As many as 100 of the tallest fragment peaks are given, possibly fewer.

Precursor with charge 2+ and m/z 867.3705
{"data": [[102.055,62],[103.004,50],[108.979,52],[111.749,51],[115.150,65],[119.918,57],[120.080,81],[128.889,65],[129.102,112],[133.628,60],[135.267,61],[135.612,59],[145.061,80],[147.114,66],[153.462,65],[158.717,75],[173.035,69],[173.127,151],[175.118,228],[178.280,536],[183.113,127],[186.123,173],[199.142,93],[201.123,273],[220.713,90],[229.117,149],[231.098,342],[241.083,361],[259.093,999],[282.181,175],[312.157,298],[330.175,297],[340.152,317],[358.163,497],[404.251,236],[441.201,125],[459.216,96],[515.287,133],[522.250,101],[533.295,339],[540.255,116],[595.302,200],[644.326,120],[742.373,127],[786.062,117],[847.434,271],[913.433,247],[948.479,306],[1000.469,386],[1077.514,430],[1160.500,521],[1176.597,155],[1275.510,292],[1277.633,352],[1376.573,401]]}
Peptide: GSNVTDC[Carbamidomethyl]SGNFC[Carbamidomethyl]LFR
Probability: 99%
PTMs: carbamidomethylation on C7 and carbamidomethylation on C12
Elemental formula: C71H108N22O25S2
Precursor mass error: -1.9 ppm
Intensity explained: 24%
Backbone bonds with an ion: 9 of 14
Neutral mass: 1732.726 Da
Cleavage: one end was not made by the enzyme
Stretches of unproven order: G1-S2, N3-V4, G9-N10, C12-F14
Fragment ions:
ion	m/z
y1	175.118
y4	595.302
y5	742.373
y7	913.433
y8	1000.469
y9	1160.500
y10	1275.510
y11	1376.573
b2	145.061
b5	459.216
F immonium	120.080

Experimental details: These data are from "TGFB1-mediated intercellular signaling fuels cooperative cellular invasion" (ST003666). Sample organism: Homo sapiens. Conditions of this sample: material: conditioned medium; strain: leader subpopulation. Protease for the digest: trypsin. The fragmentation method was HCD, and the measurements were made on Thermo Orbitrap Fusion Lumos Tribrid.